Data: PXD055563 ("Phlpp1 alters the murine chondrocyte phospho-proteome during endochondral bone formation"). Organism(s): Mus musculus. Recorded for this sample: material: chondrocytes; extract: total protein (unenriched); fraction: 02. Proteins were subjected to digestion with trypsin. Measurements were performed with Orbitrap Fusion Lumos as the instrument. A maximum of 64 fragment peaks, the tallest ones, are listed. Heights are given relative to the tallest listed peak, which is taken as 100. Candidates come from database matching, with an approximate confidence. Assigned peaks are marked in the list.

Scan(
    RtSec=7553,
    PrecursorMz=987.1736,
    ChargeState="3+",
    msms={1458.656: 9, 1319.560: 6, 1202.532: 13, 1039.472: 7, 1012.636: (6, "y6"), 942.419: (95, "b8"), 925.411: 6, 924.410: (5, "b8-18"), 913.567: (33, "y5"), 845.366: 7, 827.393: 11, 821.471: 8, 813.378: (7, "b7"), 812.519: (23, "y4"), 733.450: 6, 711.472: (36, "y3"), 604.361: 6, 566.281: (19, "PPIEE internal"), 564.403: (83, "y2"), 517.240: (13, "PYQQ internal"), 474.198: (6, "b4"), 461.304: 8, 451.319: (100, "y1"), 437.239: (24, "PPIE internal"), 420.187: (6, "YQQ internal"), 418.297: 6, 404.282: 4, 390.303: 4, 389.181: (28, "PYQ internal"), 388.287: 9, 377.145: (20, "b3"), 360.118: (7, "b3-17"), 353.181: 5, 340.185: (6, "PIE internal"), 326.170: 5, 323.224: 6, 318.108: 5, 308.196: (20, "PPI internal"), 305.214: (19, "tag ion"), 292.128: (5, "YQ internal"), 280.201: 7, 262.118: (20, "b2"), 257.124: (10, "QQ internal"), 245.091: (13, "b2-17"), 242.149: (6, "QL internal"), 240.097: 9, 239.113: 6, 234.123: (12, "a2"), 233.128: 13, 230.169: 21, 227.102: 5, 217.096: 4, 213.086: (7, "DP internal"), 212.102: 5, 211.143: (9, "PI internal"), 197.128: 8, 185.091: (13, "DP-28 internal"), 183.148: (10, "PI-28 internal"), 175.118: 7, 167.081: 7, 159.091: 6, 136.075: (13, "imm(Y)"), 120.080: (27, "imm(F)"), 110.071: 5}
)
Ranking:
- NFDPPIEEFNDPYQQLVTTFIK[TMTpro]	almost certain, 99%
Precursor error: +0.5 ppm | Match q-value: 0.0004 | Protein's organism: Mus musculus | Residues the ladder does not order: N1-F2, P5-E7, F9-L16